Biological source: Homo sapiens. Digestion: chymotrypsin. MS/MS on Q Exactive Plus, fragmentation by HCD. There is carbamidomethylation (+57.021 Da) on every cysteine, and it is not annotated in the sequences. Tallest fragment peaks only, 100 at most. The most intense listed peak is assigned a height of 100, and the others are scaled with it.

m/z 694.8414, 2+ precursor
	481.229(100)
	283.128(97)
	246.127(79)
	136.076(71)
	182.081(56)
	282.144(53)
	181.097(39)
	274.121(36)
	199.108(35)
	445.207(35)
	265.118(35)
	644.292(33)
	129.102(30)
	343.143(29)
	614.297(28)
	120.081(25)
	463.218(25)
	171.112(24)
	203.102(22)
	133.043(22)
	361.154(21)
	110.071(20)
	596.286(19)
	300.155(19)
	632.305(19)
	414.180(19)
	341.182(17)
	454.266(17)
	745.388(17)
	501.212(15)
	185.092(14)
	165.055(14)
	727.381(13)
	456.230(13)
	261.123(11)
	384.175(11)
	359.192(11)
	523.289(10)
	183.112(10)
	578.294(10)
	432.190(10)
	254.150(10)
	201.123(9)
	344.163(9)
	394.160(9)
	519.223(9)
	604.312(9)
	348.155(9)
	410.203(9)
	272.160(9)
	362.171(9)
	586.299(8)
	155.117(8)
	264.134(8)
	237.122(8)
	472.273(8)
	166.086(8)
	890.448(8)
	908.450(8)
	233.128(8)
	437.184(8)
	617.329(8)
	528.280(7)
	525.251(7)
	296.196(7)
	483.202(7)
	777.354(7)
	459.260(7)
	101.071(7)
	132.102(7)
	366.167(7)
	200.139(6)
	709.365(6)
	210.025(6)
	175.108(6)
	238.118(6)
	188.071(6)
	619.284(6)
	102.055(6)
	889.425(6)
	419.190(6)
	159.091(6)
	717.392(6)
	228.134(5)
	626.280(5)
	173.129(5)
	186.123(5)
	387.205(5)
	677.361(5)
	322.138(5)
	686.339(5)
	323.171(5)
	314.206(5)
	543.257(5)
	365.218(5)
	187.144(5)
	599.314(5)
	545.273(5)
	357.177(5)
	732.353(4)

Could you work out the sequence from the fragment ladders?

Precursor neutral mass is 1387.668 Da (m/z 694.8414, charge state 2+).

y ladder as read from the C-terminus, with water plus a proton (19.018) as the base:
y1 182.081: +163.063 = Y
y2 283.128: +101.047 = T
y3 384.175: +101.047 = T
y4 481.229: +97.054 = P
y5 644.292: +163.063 = Y
From the final y ion to the full peptide (MH+): 744.38 = a stretch of undetermined residues

b ions, from the N-terminus, starting at a proton (1.007):
b2 274.121: +273.114 = possibly C(+57.02) + L/I, or S + W
b3 361.154: +87.033 = S
b4 432.190: +71.036 = A
b5 519.223: +87.033 = S
b6 632.305: +113.082 = L/I
b7 745.388: +113.083 = L/I
b8 908.450: +163.062 = Y

What the steps support is <273.114>SASLLYPTTY; they leave the rest open. Leu and Ile weigh the same, so both are written L.

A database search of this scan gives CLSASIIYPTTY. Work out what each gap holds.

C[+57.0215]L accounts for the 273.114 gap (calc. 273.115).
The peptide's calculated mass is 1387.669 Da.

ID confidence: 99%
Peak annotations:
182.081: y1
283.128: y2
384.175: y3
481.229: y4
644.292: y5
274.121: b2
361.154: b3
432.190: b4
519.223: b5
632.305: b6
745.388: b7
908.450: b8
265.118: y2-H2O
366.167: y3-H2O
463.218: y4-H2O
626.280: y5-H2O
343.143: b3-H2O
414.180: b4-H2O
501.212: b5-H2O
614.297: b6-H2O
727.381: b7-H2O
890.448: b8-H2O
133.043: a1
246.127: a2
604.312: a6
717.392: a7
171.112: int(PT-CO)
173.129: int(LS-CO)
175.108: int(TT-CO)
181.097: int(PT-H2O)
183.112: int(LS-H2O)
185.092: int(TT-H2O)
199.108: int(PT)
201.123: int(LS)
203.102: int(TT)
233.128: int(YP-CO)
254.150: int(LSA-H2O)
261.123: int(YP)
272.160: int(LSA)
282.144: int(PTT-H2O)
296.196: int(SII-H2O)
300.155: int(PTT)
314.206: int(SII)
359.192: int(LSAS)
362.171: int(YPT)
136.076: imm. Y